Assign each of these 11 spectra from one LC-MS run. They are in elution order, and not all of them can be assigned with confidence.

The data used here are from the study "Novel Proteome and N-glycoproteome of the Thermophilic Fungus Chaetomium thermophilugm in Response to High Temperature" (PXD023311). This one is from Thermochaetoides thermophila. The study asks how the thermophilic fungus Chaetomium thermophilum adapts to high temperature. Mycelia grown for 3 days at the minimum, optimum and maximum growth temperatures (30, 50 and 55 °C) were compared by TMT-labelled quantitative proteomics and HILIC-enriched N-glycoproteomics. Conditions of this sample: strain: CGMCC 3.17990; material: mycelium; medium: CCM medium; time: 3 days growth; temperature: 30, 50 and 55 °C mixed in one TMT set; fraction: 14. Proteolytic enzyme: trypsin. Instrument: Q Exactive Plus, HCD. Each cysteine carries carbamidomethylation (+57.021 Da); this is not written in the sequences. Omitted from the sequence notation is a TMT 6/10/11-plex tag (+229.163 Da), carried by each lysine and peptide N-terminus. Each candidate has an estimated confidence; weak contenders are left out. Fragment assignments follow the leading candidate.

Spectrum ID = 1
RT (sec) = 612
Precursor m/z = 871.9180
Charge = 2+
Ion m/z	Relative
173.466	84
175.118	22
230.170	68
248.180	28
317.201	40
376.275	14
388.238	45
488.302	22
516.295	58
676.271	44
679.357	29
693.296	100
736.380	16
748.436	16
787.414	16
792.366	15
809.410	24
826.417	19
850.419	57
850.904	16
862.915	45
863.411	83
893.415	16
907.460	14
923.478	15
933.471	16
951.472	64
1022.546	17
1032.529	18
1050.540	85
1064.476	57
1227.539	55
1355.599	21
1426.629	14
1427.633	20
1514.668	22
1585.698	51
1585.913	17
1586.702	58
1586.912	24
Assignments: y1 175.118, y6 693.296, y7 792.366, y8 893.415, y10 1064.476, y11 1227.539, y12 1355.599, y13 1426.629, b1 317.201, b2 388.238, b3 516.295, b4 679.357, b5 736.380, b6 850.419, b7 951.472, b8 1050.540, y6-NH3 676.271, b8-H2O 1032.529, a3 488.302, a7 923.478, a8 1022.546, precursor-H2O^2 862.915, precursor-NH3^2 863.411, cleaved tag 230.170, y13+i 1427.633
Candidate: SAQYGNTVPSSCSR (prob. 99%)
Chemical formula: C68[13C]4H116N21[15N]O26S
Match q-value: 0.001
Stretches of unproven order: P9-S13

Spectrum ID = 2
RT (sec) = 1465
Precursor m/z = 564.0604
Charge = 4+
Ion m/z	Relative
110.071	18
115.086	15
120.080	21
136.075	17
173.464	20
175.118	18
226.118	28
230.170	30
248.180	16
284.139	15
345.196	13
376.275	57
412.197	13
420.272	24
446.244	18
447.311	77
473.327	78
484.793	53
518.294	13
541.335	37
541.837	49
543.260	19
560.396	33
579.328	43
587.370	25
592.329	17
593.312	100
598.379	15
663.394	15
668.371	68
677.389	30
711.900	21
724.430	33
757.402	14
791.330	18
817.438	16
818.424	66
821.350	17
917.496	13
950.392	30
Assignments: y1 376.275, y2 473.327, y3 587.370, y4 724.430, y9^2 668.371, b1 345.196, b2 446.244, b3 593.312, b5 818.424, b6 917.496, y7-NH3^2 518.294, PQ internal 226.118, PW internal 284.139, PWQ internal 412.197, H immonium 110.071, F immonium 120.080, cleaved tag 230.170
Candidate: N[Deamidated]TFPQVPWQTVHNPK at M+1 (prob. 90%)
Chemical formula: C99[13C]8H160N24[15N]2O27
Stretches of unproven order: P4-Q5, P7-V11

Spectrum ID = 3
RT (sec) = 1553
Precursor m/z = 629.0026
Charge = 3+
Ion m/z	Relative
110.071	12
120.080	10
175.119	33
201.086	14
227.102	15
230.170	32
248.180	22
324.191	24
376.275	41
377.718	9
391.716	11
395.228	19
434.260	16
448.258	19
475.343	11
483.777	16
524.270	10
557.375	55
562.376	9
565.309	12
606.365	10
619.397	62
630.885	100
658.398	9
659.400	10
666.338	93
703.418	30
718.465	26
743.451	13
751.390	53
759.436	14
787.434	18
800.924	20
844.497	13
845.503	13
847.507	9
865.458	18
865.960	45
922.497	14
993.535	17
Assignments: y1 175.119, b4 658.398, b5 787.434, H immonium 110.071, cleaved tag 230.170, b4+i 659.400
Candidate: SIVEEPDVMVMHLR at M+1 (prob. 40%) / ATQSGKEYSHYR (prob. 15%)

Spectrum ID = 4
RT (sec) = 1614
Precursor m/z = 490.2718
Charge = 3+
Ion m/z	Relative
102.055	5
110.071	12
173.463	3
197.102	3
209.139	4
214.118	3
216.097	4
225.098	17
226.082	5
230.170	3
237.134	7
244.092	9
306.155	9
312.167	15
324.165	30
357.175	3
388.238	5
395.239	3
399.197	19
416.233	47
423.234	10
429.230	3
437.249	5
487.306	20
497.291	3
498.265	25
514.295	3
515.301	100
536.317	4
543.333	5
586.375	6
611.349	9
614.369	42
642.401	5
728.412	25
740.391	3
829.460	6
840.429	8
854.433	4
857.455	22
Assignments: y3 312.167, y4 399.197, y5 498.265, y6 611.349, y7 740.391, y8 854.433, b2 416.233, b3 515.301, b4 614.369, b5 728.412, b6 857.455, b3-H2O 497.291, b6-NH3 840.429, a2 388.238, a3 487.306, a4 586.375, a6 829.460, SH-CO internal 197.102, HV-CO internal 209.139, VN internal 214.118, NE-CO internal 216.097, SH internal 225.098, NE-H2O internal 226.082, HV internal 237.134, NE internal 244.092, VSH-H2O internal 306.155, VSH internal 324.165, NEI internal 357.175, VSHV internal 423.234, EIVS internal 429.230, IVSH internal 437.249, E immonium 102.055, H immonium 110.071, cleaved tag 230.170
Candidate: GEVVNEIVSHVG at M+1 (prob. 99%)
Chemical formula: C61[13C]4H107N16[15N]O21
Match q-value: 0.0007
Stretches of unproven order: G1-E2, H10-G12

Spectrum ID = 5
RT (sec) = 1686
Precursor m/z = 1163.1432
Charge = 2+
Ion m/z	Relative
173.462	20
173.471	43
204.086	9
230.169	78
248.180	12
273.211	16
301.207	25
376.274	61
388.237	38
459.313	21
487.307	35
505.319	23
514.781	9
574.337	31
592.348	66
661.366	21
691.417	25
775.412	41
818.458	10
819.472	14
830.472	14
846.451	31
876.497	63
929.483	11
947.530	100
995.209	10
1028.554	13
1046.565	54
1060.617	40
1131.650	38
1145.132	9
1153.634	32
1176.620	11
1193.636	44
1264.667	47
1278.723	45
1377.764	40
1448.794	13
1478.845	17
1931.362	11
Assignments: y1 376.274, y2 505.319, y3 592.348, y4 691.417, y5 819.472, y6 876.497, y7 947.530, y8 1060.617, y9 1131.650, y10 1278.723, y12 1478.845, b1 301.207, b2 388.237, b3 487.307, b4 574.337, b5 661.366, b6 775.412, b7 846.451, b9 1046.565, b10 1193.636, b11 1264.667, b12 1377.764, b13 1448.794, b8-H2O 929.483, b9-H2O 1028.554, b10-NH3 1176.620, a1 273.211, a3 459.313, a7 818.458, precursor-H2O^2 1153.634, cleaved tag 230.169
Candidate: ASVSSNATVFAIAGQVSEK at M+1 (prob. 99%)
Chemical formula: C96[13C]8H172N24[15N]2O33
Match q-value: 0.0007
Stretches of unproven order: T8-V9

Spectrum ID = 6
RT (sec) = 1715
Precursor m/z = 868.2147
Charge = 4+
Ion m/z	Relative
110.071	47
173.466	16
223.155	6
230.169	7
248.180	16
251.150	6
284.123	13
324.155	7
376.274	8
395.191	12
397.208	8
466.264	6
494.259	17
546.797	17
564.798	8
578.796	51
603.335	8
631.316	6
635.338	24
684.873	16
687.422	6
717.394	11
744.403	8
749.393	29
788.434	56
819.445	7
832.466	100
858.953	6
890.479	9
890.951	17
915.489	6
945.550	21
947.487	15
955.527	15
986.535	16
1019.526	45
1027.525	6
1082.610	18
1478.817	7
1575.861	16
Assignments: y7 832.466, y8 945.550, y9 1082.610, y13 1478.817, y14 1575.861, y14^2 788.434, y18^2 986.535, b5 819.445, b6 890.479, b7 1019.526, b8^2 578.796, b9^2 635.338, b10^2 684.873, b11^2 749.393, b14^2 890.951, b15^2 947.487, b7-CH4SO 955.527, HI-CO internal 223.155, HI internal 251.150, EPG internal 284.123, PPE internal 324.155, PPEA internal 395.191, PGEI internal 397.208, PGEIP internal 494.259, PPEAVH internal 631.316, H immonium 110.071, cleaved tag 230.169
Candidate: M[Oxidation]TIVEAEHIVEPGEIPPEAVHLPGIYVQR at M+1 (prob. 90%)
Chemical formula: C154[13C]4H251N38[15N]O46S
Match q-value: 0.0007
Stretches of unproven order: M1-E5, P12-E14, P17-V20, P23-R29

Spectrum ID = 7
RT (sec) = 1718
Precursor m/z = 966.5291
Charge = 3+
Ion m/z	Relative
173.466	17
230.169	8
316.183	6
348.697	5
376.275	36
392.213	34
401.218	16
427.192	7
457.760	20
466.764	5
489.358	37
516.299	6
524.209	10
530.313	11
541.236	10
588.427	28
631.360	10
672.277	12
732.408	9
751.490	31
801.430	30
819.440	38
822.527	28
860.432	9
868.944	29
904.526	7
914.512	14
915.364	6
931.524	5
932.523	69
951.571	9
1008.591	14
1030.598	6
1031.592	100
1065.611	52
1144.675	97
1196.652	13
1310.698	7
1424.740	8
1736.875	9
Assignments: y1 376.275, y2 489.358, y3 588.427, y4 751.490, y5 822.527, y6 951.571, y7 1008.591, y8 1065.611, y9 1196.652, y10 1310.698, y11 1424.740, b4 530.313, b5 631.360, b6 732.408, b7 819.440, b8 932.523, b9 1031.592, b10 1144.675, b7-H2O 801.430, b8-H2O 914.512, a8 904.526, cleaved tag 230.169
Candidate: SGGVTTSLVLP[Oxidation]GSANNMGGEAYVIK at M+1 (prob. 80%) / SGGVTTSLVLPGSANNM[Oxidation]GGEAYVIK at M+1 (prob. 10%)

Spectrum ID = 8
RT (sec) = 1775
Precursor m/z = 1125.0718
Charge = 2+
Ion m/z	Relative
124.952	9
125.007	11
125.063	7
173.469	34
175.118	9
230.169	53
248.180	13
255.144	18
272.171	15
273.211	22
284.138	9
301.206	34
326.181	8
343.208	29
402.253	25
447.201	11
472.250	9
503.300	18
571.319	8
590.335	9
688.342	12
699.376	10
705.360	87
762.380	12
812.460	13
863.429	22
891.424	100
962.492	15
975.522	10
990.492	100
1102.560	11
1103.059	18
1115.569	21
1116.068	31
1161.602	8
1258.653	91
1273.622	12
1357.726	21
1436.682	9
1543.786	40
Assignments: y1 175.118, y2 272.171, y3 343.208, y4 472.250, y5 571.319, y6 699.376, y7 812.460, y8 975.522, y9 1161.602, y10 1258.653, y11 1357.726, y13 1543.786, b1 301.206, b2 402.253, b3 503.300, b4 590.335, b5 705.360, b6 762.380, b7 891.424, b8 990.492, b10 1273.622, b11 1436.682, y2-NH3 255.144, y3-NH3 326.181, a1 273.211, a7 863.429, a8 962.492, precursor-H2O^2 1115.569, precursor-NH3^2 1116.068, PW internal 284.138, PWY internal 447.201, PWYLQ internal 688.342, cleaved tag 230.169
Candidate: ATTSDGEVPWYLQVEAPR at M+1 (prob. 99%)
Chemical formula: C98[13C]4H155N24[15N]O32
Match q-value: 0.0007
Stretches of unproven order: none

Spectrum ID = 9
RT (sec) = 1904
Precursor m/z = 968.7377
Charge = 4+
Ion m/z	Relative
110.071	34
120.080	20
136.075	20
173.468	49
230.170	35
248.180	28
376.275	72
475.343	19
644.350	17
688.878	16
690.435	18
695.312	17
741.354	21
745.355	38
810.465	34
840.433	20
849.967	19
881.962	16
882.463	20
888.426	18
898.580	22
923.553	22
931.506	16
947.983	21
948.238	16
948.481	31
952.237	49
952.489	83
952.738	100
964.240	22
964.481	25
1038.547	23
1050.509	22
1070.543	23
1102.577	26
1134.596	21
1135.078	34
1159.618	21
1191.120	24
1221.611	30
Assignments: y1 376.275, y2 475.343, y4 690.435, y9 1221.611, y11^2 745.355, b8^2 688.878, b12^2 881.962, b13^2 931.506, b15^2 1070.543, b17^2 1191.120, precursor-CH4SO^4 952.237, H immonium 110.071, Y immonium 136.075, cleaved tag 230.170, b12^2+i 882.463, precursor-CH4SO^4+i 952.489, precursor-CH4SO^4+2i 952.738
Candidate: M[Oxidation]EDGLIKDGLTDVYDQIHMGNCAENTVK at M+2 (prob. 90%)
Chemical formula: C156[13C]12H272N39[15N]3O55S3
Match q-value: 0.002
Stretches of unproven order: M1-D8, G9-D12, Y14-D15, Q16-I17, H18-M19, G20-E24, N25-T26

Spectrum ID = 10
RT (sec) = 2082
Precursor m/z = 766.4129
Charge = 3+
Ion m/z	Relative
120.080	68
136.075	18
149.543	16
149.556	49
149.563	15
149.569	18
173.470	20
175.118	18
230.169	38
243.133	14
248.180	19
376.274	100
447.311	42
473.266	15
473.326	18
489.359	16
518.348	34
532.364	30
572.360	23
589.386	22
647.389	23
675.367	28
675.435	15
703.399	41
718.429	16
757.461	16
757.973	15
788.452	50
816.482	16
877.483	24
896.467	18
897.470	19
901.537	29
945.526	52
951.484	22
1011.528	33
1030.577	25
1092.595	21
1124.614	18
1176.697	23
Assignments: y1 376.274, y2 447.311, y3 518.348, y4 589.386, y5 718.429, b4 572.360, b5 703.399, b6 816.482, b7 945.526, b8 1092.595, F immonium 120.080, cleaved tag 230.169
Candidate: SAALMLEFLNEEEAAAK at M+2 (prob. 85%) / SAALMLEFLN[Deamidated]EEEAAAK at M+1 (prob. 15%)
Chemical formula: C96[13C]8H169N21[15N]2O32S
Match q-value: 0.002
Stretches of unproven order: S1-L4, L9-E12

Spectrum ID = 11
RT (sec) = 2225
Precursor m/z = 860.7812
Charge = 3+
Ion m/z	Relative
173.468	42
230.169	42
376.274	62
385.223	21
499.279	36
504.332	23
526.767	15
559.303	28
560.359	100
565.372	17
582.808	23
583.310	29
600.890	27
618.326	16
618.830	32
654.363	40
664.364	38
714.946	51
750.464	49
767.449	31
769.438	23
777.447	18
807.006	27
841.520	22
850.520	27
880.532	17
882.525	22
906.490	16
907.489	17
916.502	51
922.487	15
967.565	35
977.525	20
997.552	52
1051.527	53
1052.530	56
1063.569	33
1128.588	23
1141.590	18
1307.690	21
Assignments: y1 376.274, y3 560.359, y9 916.502, y10 1063.569, b3 559.303, b5 769.438, b6 882.525, b7 997.552, b8 1128.588, cleaved tag 230.169
Candidate: QSNPLLDMMGSLFGGGGGAPSK at M+1 (prob. 90%)
Chemical formula: C106[13C]8H185N27[15N]2O34S2
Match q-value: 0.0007
Stretches of unproven order: Q1-N3, P4-L5, M9-L12, G14-A19, P20-S21